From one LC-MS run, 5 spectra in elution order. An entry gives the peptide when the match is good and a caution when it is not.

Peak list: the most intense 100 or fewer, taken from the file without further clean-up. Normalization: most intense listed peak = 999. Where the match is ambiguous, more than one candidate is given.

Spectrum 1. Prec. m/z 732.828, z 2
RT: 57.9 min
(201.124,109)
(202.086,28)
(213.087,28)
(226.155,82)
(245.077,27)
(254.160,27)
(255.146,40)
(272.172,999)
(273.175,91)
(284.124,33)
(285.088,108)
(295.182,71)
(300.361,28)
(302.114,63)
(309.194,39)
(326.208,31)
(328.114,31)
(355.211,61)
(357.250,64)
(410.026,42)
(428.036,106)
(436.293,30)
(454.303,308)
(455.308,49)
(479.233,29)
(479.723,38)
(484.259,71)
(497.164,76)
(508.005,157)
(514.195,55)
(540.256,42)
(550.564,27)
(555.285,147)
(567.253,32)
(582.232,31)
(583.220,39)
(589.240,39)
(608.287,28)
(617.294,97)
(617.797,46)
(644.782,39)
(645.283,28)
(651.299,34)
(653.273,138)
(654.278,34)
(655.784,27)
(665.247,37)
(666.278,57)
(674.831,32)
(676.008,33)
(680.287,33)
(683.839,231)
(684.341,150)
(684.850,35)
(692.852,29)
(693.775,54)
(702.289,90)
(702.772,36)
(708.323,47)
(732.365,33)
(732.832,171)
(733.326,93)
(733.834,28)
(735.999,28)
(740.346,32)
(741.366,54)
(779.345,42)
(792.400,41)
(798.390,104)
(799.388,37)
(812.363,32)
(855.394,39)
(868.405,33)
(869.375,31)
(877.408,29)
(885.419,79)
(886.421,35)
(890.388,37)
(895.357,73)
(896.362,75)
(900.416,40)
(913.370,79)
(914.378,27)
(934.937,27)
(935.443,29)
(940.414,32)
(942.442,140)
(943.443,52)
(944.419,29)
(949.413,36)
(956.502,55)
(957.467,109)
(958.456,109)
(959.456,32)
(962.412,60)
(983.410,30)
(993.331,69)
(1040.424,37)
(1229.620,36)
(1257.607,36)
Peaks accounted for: 357.25 y3+ +PLK, 454.30 y4+ +P, 436.29 y4-H2O+, 1229.62 y11-H3PO4+, 655.78 y11-NH3++, 665.25 b6-H3PO4+, 913.37 b8-H3PO4+, 993.33 b8-H2O+, 497.16 b8-H2O++, 683.84 prec-H3PO4++, 455.31 y4+ isotope, 684.34 prec-H3PO4++ isotope, 914.38 b8-H3PO4+ isotope
Leading candidate: HS[+79.9663]EEAEFTPPLK (98%)

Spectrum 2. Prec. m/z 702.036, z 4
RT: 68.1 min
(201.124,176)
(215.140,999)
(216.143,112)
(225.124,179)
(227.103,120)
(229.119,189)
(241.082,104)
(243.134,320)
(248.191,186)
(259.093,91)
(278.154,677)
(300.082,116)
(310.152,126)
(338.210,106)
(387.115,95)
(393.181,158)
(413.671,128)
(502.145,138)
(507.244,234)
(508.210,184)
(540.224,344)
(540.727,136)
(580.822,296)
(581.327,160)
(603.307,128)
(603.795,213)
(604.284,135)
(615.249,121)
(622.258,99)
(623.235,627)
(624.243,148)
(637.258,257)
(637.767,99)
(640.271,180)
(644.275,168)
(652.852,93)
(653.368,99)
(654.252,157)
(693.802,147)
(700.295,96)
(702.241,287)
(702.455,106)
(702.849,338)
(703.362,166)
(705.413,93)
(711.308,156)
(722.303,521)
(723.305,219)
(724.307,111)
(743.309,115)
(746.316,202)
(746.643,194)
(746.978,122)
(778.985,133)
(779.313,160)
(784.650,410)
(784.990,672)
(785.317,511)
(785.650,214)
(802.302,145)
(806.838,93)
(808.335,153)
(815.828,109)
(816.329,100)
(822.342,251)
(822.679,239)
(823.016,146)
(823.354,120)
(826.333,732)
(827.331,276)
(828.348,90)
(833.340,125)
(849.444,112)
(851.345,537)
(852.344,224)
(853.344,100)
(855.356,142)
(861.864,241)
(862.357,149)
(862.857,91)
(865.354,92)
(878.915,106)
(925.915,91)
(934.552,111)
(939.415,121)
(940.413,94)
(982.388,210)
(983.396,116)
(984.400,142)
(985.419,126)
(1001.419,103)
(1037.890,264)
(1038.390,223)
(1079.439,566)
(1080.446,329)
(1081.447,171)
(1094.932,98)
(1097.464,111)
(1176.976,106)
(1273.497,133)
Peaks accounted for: 278.15 y2+ +MK, 393.18 y3+ +D, 508.21 y4+ +D, 623.24 y5+ +D, 722.30 y6+ +V, 851.35 y7+ +E, 982.39 y8+ +M, 1079.44 y9+ +P, 540.22 y9++, 861.86 y14++, 925.92 y15++ +K, 243.13 b2+ +EL, 833.34 y7-H2O+, 1273.50 y21-NH3++, 225.12 b2-H2O+, 338.21 b3-H2O+, 215.14 a2+, 644.28 int(PC[+57.0215]KEE), 216.14 a2+ isotope, 540.73 y9++ isotope, 624.24 y5+ isotope, 723.31 y6+ isotope, 724.31 y6+ 2nd isotope, 852.34 y7+ isotope, 853.34 y7+ 2nd isotope, 983.40 y8+ isotope, 984.40 y8+ 2nd isotope, 1080.45 y9+ isotope, 1081.45 y9+ 2nd isotope
Leading candidate: ELLDSDS[+79.9663]DKPC[+57.0215]KEEPMEVDDDMK (50%); or ELLDS[+79.9663]DSDKPC[+57.0215]KEEPMEVDDDMK (50%)
These differ only in where the modification sits.

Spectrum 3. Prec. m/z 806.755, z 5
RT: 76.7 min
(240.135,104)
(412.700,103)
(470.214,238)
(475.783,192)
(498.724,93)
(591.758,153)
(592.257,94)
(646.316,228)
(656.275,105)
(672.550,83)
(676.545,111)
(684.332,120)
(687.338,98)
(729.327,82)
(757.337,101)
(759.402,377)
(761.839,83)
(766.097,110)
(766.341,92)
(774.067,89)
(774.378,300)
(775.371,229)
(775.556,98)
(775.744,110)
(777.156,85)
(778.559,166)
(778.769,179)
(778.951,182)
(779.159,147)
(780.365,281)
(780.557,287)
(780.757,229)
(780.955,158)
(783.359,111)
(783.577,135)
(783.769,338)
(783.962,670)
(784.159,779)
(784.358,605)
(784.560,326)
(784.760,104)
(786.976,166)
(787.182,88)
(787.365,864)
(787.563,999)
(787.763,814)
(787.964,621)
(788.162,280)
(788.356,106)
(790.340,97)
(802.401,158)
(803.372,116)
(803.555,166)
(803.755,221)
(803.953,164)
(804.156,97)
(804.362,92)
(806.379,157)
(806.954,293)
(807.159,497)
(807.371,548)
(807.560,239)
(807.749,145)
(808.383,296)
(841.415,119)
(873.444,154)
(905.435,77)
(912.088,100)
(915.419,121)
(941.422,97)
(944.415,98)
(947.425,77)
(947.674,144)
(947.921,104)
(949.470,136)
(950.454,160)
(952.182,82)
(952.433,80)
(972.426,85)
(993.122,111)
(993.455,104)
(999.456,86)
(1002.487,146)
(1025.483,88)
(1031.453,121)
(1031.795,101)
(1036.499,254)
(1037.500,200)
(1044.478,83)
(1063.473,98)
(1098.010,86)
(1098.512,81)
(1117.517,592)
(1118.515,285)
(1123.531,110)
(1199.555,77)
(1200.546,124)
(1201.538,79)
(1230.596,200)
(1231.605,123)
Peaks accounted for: 646.32 y5+, 774.38 y6+ +Q, 873.44 y7+ +V, 1002.49 y8+ +E, 1117.52 y9+ +D, 1230.60 y10+ +I, 684.33 y11++ +H, 905.44 y15++, 1098.01 y18++ +EQQ, 240.14 b2-H2O+, 1098.51 y18++ isotope, 1118.52 y9+ isotope, 1231.61 y10+ isotope
Leading candidate: KELNS[+79.9663]NHDGADETSEKEQQEAIEHIDEVQNEIDR (70%); or KELNSNHDGADETS[+79.9663]EKEQQEAIEHIDEVQNEIDR (10%); or KELNSNHDGADET[+79.9663]SEKEQQEAIEHIDEVQNEIDR (5%)
These differ only in where the modification sits.

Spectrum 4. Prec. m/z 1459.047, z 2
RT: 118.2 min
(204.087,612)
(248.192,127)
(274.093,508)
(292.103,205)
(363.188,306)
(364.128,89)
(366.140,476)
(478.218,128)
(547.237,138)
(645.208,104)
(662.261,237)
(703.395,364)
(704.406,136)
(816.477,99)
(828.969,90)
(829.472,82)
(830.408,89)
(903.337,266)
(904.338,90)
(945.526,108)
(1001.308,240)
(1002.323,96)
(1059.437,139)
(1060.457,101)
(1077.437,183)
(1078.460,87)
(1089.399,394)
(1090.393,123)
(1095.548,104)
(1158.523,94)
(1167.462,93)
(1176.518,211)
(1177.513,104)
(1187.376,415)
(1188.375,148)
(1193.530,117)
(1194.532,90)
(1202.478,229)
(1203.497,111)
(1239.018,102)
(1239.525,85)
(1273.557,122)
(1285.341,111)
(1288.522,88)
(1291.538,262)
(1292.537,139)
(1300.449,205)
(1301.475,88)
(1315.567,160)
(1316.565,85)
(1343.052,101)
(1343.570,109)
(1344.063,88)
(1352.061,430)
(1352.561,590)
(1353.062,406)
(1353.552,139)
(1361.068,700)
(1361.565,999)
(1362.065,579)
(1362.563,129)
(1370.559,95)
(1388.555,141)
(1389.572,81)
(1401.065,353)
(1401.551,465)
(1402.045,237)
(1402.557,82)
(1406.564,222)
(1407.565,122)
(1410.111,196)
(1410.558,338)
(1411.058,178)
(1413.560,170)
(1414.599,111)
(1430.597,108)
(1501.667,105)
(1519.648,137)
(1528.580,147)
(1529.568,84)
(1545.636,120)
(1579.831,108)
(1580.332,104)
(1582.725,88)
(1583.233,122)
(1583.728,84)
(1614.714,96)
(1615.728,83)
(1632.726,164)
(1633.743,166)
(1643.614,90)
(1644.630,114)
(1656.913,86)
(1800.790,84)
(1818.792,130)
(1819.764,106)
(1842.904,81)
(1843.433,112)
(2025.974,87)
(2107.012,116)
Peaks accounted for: 363.19 y3+ +SEK, 478.22 y4+ +D, 645.21 y5+ +S[+79.9663], 1285.34 y11+, 1077.44 b9+, 1176.52 b10+ +V, 1291.54 b11+ +D, 1406.56 b12+ +D, 1519.65 b13+ +I, 1632.73 b14+ +L, 1818.79 b16+ +GE, 547.24 y5-H3PO4+, 662.26 y6-H3PO4+, 1001.31 y9-H3PO4+, 1187.38 y11-H3PO4+, 1300.45 y12-H3PO4+, 1413.56 y13-H3PO4+, 1528.58 y14-H3PO4+, 1643.61 y15-H3PO4+, 1059.44 b9-H2O+, 1158.52 b10-H2O+, 1388.56 b12-H2O+, 1501.67 b13-H2O+, 1614.71 b14-H2O+, 1800.79 b16-H2O+, 1177.51 b10+ isotope, 1188.38 y11-H3PO4+ isotope, 1292.54 b11+ isotope, 1407.57 b12+ isotope, 1615.73 b14-H2O+ isotope, 1633.74 b14+ isotope, 1644.63 y15-H3PO4+ isotope
Leading candidate: EDLESMDKEVDDILGEGS[+79.9663]DDS[+79.9663]DSEK (99%)

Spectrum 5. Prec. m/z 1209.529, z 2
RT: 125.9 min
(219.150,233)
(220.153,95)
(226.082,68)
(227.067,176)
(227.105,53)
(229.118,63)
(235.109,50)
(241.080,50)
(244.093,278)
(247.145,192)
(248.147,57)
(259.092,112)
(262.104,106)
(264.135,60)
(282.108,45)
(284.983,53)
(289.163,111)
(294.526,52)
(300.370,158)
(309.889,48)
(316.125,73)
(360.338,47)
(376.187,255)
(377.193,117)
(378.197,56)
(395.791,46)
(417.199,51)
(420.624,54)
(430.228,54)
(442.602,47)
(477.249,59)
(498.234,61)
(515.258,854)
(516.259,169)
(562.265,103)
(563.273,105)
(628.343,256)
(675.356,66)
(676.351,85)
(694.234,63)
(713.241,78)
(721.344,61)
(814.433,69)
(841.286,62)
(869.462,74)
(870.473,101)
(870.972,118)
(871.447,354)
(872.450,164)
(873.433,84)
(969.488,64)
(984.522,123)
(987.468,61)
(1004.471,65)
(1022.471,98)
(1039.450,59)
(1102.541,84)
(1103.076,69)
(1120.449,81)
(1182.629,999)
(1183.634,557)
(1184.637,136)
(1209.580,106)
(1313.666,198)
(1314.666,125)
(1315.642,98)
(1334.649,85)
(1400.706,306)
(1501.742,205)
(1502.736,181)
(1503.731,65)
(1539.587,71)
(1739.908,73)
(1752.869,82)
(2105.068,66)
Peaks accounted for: 289.16 y2+ +NR, 515.26 y4+ +PE, 628.34 y5+ +L, 814.43 y6+ +W, 871.45 y7+ +G, 984.52 y8+ +L, 1182.63 y10+ +PT, 1313.67 y11+ +M, 1400.71 y12+ +S, 1501.74 y13+ +T, 498.23 y4-NH3+, 226.08 int(EN-H2O), 227.11 int(PE), 229.12 int(DL), 244.09 int(EN), 516.26 y4+ isotope, 872.45 y7+ isotope, 1183.63 y10+ isotope, 1184.64 y10+ 2nd isotope, 1314.67 y11+ isotope, 1502.74 y13+ isotope, 1503.73 y13+ 2nd isotope
Leading candidate: GDLS[+79.9663]PSS[+79.9663]LTSMPTLGWLPENR (45%); or GDLS[+79.9663]PS[+79.9663]SLTSMPTLGWLPENR (45%); or GDLSPS[+79.9663]S[+79.9663]LTSMPTLGWLPENR (5%)
These differ only in where the modification sits.

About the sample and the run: The sample material stems from Homo sapiens. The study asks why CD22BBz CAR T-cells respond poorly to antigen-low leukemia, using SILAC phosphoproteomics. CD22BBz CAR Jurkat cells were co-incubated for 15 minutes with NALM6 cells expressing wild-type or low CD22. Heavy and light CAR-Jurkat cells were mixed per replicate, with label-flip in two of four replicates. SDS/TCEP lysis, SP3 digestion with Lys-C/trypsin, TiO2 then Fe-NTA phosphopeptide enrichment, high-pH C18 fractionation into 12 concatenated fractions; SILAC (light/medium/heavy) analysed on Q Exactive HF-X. Protease used: trypsin. Instrument and fragmentation method: Q Exactive HF-X, HCD.